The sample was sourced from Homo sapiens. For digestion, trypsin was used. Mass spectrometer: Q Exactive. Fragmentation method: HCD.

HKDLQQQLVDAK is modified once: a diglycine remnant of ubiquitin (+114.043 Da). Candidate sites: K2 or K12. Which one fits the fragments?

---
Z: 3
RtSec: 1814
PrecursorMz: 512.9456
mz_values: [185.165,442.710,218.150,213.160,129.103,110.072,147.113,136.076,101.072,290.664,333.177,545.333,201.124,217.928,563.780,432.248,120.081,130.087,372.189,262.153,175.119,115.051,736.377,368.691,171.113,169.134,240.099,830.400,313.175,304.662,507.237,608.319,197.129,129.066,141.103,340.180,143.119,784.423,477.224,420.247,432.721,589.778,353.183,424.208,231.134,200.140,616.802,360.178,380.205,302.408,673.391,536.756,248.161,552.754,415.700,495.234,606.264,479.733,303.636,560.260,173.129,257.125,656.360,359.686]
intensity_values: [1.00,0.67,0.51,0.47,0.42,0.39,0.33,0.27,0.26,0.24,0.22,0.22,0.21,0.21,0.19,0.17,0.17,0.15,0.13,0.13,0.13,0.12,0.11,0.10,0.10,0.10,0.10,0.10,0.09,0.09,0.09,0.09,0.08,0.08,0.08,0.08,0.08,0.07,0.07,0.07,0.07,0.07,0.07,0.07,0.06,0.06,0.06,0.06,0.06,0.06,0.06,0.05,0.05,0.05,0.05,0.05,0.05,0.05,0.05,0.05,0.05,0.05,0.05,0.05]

K2 is the modified position, so the peptide reads HK[GG]DLQQQLVDAK. A fit to y1 at 147.113, y2 at 218.150 and y3 at 333.177 is obtained with K2 and not with K12.

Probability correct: 99%
Fragment ions:
  147.113 y1
  218.150 y2
  333.177 y3
  432.248 y4
  545.333 y5
  673.391 y6
  380.205 b2
  495.234 b3
  608.319 b4
  304.662 b4^2
  736.377 b5
  368.691 b5^2
  432.721 b6^2
  129.103 y1-H2O
  130.087 y1-NH3
  200.140 y2-H2O
  201.124 y2-NH3
  656.360 y6-NH3
  784.423 y7-NH3
  477.224 b3-H2O
  359.686 b5-H2O^2
  360.178 b5-NH3^2
  424.208 b6-NH3^2
  101.072 immonium Q
  110.072 immonium H